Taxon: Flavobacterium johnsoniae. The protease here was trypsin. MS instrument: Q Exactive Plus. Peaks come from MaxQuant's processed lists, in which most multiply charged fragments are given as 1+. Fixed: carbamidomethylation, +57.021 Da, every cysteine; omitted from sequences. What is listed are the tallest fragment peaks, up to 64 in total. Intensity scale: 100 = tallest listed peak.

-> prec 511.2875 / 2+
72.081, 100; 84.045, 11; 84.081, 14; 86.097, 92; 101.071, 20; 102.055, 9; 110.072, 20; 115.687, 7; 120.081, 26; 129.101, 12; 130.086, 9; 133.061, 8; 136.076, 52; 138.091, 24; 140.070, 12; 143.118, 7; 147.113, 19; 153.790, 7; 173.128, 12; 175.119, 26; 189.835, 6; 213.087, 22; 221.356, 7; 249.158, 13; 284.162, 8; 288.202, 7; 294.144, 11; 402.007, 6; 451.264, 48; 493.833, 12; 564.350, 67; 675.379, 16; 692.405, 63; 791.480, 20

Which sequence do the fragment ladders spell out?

The precursor m/z of 511.2875 at charge 2+ translates to a neutral mass of 1020.560 Da.

Reading from the C-terminal end, the y series starts at water plus a proton (19.018):
y1 175.119: +156.101 = R
y2 288.202: +113.083 = L/I
y3 451.264: +163.062 = Y
y4 564.350: +113.086 = L/I
y5 692.405: +128.055 = Q
y6 791.480: +99.075 = V
MH+ exceeds the last y ion by 230.09, corresponding to a gap (could be E + T, in either order)

Sequence with mass gaps: <230.09>VQLYLR. Any L could be I.

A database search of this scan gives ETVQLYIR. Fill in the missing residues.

ET accounts for the 230.09 gap (calc. 230.090).
Calculated mass 1020.560 Da; observed 1020.560 Da.

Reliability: firm
Fragment ions:
V immonium	72.08
E-H2O immonium	84.05
L/I immonium	86.10
Q immonium	101.07
a1	102.06
Y immonium	136.08
y1	175.12
b2-H2O	213.09
y2	288.20
y3	451.26
y4	564.35
y5-NH3	675.38
y5	692.41
y6	791.48